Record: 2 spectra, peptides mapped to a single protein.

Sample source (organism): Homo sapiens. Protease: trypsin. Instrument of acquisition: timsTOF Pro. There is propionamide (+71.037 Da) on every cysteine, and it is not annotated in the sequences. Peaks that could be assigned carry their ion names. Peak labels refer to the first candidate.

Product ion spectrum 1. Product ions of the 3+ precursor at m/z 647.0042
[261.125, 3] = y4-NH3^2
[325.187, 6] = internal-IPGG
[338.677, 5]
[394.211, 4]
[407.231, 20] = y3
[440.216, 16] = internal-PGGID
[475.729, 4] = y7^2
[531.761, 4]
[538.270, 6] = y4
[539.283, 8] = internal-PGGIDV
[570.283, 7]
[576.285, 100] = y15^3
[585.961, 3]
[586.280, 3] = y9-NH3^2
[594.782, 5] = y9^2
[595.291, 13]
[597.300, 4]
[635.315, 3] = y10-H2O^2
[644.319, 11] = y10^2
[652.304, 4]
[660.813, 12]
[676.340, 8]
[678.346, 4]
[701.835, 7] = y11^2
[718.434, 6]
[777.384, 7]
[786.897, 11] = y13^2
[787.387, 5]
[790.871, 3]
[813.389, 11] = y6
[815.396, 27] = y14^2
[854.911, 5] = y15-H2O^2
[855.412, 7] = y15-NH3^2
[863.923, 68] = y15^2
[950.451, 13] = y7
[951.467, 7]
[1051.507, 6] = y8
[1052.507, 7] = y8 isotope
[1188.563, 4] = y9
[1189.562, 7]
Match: VIPGGIDVHTHFQMPYK (prob. 0.99)

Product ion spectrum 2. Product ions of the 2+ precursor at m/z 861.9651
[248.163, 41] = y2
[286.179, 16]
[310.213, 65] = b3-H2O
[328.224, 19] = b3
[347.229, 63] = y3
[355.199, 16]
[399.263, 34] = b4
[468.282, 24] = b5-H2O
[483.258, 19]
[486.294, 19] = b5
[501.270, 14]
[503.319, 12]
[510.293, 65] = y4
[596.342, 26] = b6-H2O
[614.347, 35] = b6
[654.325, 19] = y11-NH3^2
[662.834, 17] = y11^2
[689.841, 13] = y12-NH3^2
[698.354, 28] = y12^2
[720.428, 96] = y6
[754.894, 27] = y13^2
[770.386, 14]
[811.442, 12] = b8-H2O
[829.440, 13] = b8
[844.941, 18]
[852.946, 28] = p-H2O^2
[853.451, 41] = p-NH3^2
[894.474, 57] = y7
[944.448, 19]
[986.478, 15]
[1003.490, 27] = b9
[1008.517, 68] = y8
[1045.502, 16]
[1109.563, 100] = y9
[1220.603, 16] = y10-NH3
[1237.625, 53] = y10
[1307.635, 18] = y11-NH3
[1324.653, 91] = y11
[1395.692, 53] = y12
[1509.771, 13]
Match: ITIASQTNCPLYVTK (prob. 0.99)

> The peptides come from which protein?
Dihydropyrimidinase-related protein 3 (DPYSL3, Q14195).

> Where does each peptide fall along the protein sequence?
VIPGGIDVHTHFQMPYK (65-81), ITIASQTNCPLYVTK (240-254).

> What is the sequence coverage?
32 of 570 residues; coverage 6%.